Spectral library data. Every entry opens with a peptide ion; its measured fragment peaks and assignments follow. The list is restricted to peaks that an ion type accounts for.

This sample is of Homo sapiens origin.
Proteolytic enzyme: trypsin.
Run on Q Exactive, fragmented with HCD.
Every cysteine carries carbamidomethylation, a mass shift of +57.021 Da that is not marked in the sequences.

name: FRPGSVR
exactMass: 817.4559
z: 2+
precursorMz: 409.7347
mz_values: [155.081, 157.108, 158.093, 159.113, 175.119, 187.107, 224.103, 226.118, 242.113, 244.129, 257.161, 258.150, 274.188, 287.150, 304.177, 327.688, 336.201, 361.218, 400.730, 401.225, 418.240, 497.284, 498.267, 515.294, 527.274, 545.283, 616.357, 644.350, 654.368]
intensity_values: [2, 2, 11, 2, 33, 2, 2, 2, 4, 2, 2, 14, 2, 69, 24, 7, 4, 2, 3, 7, 9, 4, 9, 100, 3, 13, 19, 9, 5]
label: ["internal-PG", "y1-H2O", "y1-NH3", "internal-SV-CO", "y1", "internal-SV", "internal-PGS-H2O", "internal-GSV-H2O", "internal-PGS", "internal-GSV", "y2-NH3", "y5²⁺", "y2", "b2-NH3", "b2", "y6-NH3²⁺", "y6²⁺", "y3", "precursor-H2O²⁺", "b3", "y4", "y5-H2O", "y5-NH3", "y5", "b5-H2O", "b5", "a6", "b6", "y6-NH3"]
Confidence in the match: 0.99

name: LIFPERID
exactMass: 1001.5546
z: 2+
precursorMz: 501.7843
mz_values: [199.108, 199.181, 217.134, 227.102, 227.175, 233.165, 245.128, 261.160, 315.166, 374.171, 374.243, 383.204, 385.219, 386.204, 388.700, 403.230, 496.289, 530.272, 532.272, 612.299, 629.325, 758.385, 759.372, 776.393, 889.484]
intensity_values: [2, 84, 4, 3, 37, 3, 2, 1, 41, 1, 1, 11, 1, 2, 9, 11, 5, 9, 13, 4, 100, 3, 6, 90, 5]
label: ["internal-PE-CO", "a2", "internal-FP-CO", "internal-PE", "b2", "internal-IF-CO", "internal-FP", "internal-IF", "y5²⁺", "internal-FPE", "b3", "internal-PER", "y3-H2O", "y3-NH3", "y6²⁺", "y3", "internal-PERI", "internal-FPER", "y4", "y5-NH3", "y5", "y6-H2O", "y6-NH3", "y6", "y7"]
Confidence in the match: 0.99

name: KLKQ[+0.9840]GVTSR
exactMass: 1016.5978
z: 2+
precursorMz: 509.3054
mz_values: [158.092, 159.077, 175.119, 187.071, 214.192, 224.176, 225.159, 242.186, 245.125, 258.145, 262.151, 315.168, 346.173, 363.200, 370.281, 379.710, 380.203, 388.716, 445.259, 462.267, 500.304, 500.796, 519.289, 630.321, 648.331, 758.415, 759.405, 776.426, 872.491, 889.510]
intensity_values: [4, 4, 23, 5, 3, 8, 5, 21, 3, 4, 3, 2, 3, 5, 9, 2, 11, 37, 7, 3, 4, 14, 32, 22, 100, 4, 4, 78, 2, 40]
label: ["y1-NH3", "internal-Q[+0.9840]G-CO", "y1", "internal-Q[+0.9840]G", "a2", "b2-H2O", "b2-NH3", "b2", "y2-NH3", "internal-KQ[+0.9840]", "y2", "internal-KQ[+0.9840]G", "y3-NH3", "y3", "b3", "y7-H2O²⁺", "y7-NH3²⁺", "y7²⁺", "y8²⁺", "y4", "precursor-H2O²⁺", "precursor-NH3²⁺", "y5", "y6-H2O", "y6", "y7-H2O", "y7-NH3", "y7", "y8-NH3", "y8"]
Confidence in the match: 0.99